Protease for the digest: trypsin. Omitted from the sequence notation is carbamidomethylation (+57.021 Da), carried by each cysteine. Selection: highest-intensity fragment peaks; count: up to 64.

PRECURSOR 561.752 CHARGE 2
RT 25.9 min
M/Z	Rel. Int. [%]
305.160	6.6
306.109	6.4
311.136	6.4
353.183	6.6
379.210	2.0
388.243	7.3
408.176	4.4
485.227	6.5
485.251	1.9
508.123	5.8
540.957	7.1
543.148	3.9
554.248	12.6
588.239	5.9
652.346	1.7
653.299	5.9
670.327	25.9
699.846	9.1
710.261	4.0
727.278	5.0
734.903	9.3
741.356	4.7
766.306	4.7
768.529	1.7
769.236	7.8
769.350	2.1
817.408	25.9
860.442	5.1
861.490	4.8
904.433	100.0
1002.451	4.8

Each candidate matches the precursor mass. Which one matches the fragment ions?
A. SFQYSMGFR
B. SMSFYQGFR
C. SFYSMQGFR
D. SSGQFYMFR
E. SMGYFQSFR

It's B: SMSFYQGFR. Series b and y, matched ions: 1 for A, 5 for B, 1 for C, 0 for D and 1 for E.

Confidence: 99%
Labelled peaks:
  305.160 y2-NH3
  306.109 b3
  379.210 y3
  653.299 y5-NH3
  670.327 y5
  727.278 b6-NH3
  817.408 y6
  904.433 y7